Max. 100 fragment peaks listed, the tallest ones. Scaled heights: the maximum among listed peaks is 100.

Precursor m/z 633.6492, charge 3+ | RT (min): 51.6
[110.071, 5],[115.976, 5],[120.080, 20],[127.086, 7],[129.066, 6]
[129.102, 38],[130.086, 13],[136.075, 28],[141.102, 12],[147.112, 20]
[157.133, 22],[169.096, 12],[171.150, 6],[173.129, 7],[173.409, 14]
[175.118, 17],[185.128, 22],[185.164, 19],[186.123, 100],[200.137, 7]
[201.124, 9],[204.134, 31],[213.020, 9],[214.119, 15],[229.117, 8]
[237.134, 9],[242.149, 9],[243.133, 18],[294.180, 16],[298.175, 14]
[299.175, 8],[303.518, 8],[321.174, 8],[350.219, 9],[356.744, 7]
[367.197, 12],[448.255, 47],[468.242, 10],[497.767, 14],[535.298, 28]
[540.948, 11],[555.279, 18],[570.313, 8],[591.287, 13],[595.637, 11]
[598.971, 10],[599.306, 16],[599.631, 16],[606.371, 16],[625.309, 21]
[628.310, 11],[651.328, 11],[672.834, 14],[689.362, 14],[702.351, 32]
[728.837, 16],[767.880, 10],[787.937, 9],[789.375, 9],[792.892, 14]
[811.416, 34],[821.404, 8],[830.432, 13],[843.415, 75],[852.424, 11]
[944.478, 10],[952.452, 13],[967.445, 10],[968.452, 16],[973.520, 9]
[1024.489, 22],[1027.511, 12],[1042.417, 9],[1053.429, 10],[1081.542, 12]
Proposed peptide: NVTKDHIM[+15.9949]EIFSTYGK (99%)
Mods: oxidation on M8 | Molecular formula: C84H131N21O27S | Explained intensity: 45% | Bond coverage: 11 of 15 | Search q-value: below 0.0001 | Protein match: RNA-binding protein with serine-rich domain 1 (RNPS1, Q15287) | Residues: 171-186 | Species: Homo sapiens | Neutral mass: 1897.926 Da | Order not fixed by the main ion series: D5-M8, E9-I10
Explained peaks:
147.112: y1
204.134: y2
367.197: y3
468.242: y4
555.279: y5
702.351: y6
944.478: y8
728.837: y12++
792.892: y13++
843.415: y14++
595.637: y15+++
214.119: b2
599.306: b10++
672.834: b11++
129.102: y1-H2O
130.086: y1-NH3
1027.511: y9-CH4SO
811.416: y14-CH4SO++
186.123: a2
110.071: imm H
120.080: imm F
136.075: imm Y

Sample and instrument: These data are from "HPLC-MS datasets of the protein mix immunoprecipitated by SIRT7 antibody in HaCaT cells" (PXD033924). organism=Homo sapiens. Sample conditions: strain: HaCaT; material: keratinocyte cell lysate; medium: DMEM with 10% fetal bovine serum. Proteolysis was carried out with trypsin. Tandem mass spectra were obtained on Orbitrap Fusion by means of HCD fragmentation.